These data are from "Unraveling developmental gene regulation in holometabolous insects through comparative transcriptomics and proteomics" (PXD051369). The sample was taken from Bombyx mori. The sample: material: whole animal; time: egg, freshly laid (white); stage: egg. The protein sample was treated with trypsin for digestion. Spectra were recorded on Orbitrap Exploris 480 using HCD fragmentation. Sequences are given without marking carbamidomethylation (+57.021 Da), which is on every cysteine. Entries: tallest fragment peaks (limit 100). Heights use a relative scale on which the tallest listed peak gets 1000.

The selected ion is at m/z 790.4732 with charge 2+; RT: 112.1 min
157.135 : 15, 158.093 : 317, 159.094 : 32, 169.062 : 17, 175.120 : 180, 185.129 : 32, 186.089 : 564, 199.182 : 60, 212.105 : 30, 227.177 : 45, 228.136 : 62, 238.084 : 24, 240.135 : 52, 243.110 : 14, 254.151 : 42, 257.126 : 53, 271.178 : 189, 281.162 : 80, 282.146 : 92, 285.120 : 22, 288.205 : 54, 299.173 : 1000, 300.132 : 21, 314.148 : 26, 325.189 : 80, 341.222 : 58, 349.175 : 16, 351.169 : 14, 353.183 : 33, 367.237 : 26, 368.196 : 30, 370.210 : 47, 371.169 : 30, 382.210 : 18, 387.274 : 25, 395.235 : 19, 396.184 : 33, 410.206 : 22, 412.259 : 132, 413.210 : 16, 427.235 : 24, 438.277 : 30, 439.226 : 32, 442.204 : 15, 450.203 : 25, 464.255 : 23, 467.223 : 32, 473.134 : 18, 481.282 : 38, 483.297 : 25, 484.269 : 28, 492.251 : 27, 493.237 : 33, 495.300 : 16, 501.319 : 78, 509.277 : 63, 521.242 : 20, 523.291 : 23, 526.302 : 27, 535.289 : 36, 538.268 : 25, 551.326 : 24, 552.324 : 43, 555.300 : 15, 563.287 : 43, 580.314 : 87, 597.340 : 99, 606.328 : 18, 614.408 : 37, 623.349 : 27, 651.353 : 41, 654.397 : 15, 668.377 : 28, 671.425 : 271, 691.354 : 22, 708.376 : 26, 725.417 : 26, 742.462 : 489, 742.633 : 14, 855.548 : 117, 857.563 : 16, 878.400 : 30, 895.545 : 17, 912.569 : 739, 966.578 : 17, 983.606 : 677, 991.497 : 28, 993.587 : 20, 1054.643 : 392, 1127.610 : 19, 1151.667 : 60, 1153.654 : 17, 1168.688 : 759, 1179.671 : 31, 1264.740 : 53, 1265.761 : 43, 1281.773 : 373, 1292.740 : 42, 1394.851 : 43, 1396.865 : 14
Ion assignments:
mz,ion
175.120,y(1)
288.205,y(2)
387.274,y(3)
501.319,y(4)
614.408,y(5)
671.425,y(6)
742.462,y(7)
855.548,y(8)
912.569,y(9)
983.606,y(10)
1054.643,y(11)
1168.688,y(12)
1281.773,y(13)
1394.851,y(14)
186.089,b(2)
299.173,b(3)
412.259,b(4)
526.302,b(5)
597.340,b(6)
668.377,b(7)
1292.740,b(14)
654.397,y(6)-17
895.545,y(9)-17
966.578,y(10)-17
1151.667,y(12)-17
1264.740,y(13)-17
169.062,b(2)-17
281.162,b(3)-18
282.146,b(3)-17
395.235,b(4)-17
509.277,b(5)-17
580.314,b(6)-17
651.353,b(7)-17
708.376,b(8)-17
158.093,a(2)
271.178,a(3)
157.135,int AL-28
185.129,int AL
199.182,int LL-28
227.177,int LL
228.136,int LN
257.126,int NAA
314.148,int NAAG
341.222,int LLN
370.210,int LNAA
Possible peptides:
1. NALLNAAGIAGLNVLR 0.99
Modifications: none | Theoretical neutral mass: 1578.9206 Da | Mass error: +7.1 ppm | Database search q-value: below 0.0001 | Protein match: 97 kDa heat shock protein (101745384, A0A8R2C6R9) | Protein's organism: Bombyx mori | Observed mass: 1578.932 Da | Residues the ladder does not order: N1-A2